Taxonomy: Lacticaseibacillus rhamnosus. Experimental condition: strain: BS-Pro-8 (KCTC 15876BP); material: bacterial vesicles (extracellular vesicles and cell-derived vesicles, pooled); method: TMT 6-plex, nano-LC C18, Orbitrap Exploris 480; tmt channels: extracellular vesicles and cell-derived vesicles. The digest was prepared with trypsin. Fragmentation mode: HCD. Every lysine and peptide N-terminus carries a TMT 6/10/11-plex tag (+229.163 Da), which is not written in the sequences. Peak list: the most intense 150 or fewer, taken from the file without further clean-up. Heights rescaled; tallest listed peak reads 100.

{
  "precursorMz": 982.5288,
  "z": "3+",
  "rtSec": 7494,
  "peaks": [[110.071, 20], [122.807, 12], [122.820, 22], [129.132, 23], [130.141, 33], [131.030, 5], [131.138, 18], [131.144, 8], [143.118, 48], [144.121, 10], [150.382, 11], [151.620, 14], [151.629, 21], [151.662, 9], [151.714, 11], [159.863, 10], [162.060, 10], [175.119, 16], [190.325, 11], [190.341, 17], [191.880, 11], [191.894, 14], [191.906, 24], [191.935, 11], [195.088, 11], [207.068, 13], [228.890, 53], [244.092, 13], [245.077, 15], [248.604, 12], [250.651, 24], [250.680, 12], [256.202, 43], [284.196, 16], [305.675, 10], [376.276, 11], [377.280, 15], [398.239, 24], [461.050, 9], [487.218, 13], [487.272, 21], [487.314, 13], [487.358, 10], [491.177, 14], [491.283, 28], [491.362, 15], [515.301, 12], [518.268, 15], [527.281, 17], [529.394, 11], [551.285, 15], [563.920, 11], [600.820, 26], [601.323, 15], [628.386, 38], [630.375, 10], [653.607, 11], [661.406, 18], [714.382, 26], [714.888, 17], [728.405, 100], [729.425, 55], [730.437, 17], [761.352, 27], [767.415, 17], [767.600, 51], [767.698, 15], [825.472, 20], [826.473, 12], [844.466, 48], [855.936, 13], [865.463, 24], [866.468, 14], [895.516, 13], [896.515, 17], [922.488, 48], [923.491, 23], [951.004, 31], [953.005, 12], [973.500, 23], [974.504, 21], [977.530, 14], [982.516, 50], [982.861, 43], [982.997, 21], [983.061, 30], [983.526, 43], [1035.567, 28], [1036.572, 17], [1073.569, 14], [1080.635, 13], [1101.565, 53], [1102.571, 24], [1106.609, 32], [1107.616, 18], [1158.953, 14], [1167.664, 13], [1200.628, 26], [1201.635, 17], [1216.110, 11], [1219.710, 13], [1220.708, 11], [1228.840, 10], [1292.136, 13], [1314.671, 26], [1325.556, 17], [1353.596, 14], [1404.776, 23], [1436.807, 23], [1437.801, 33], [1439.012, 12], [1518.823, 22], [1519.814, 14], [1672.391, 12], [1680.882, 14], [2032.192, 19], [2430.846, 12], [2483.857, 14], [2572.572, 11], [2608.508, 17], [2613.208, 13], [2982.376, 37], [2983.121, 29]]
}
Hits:
1. DLGLTDEQVNINGGALALGHPLGASGAR (99%)
Formula: C123[13C]4H210N37[15N]O42
Error: +2.6 ppm
Bonds covered: 18 of 27
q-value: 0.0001
Observed mass: 2944.565 Da
Residues the ladder does not order: D1-G3, G13-A15, P21-L22, G23-A27
Peaks accounted for: 175.12 [y1 +R] | 518.27 [y6] | 728.41 [y8 +PL] | 865.46 [y9 +H] | 922.49 [y10 +G] | 1035.57 [y11 +L] | 1106.61 [y12 +A] | 1219.71 [y13 +L] | 1404.78 [y16 +GGA] | 1518.82 [y17 +N] | 515.30 [b3 +DLG] | 628.39 [b4 +L] | 729.43 [b5 +T] | 844.47 [b6 +D] | 973.50 [b7 +E] | 1101.57 [b8 +Q] | 1200.63 [b9 +V] | 1314.67 [b10 +N] | 487.31 [a3] | 1073.57 [a8] | 284.20 [int. LGL] | 110.07 [immonium H] | 129.13 [tag reporter] | 130.14 [tag reporter] | 131.14 [tag reporter] | 131.14 [tag reporter] | 866.47 [y9 M+1] | 923.49 [y10 M+1] | 974.50 [b7 M+1] | 1036.57 [y11 M+1] | 1102.57 [b8 M+1] | 1107.62 [y12 M+1] | 1201.64 [b9 M+1] | 1220.71 [y13 M+1] | 1519.81 [y17 M+1]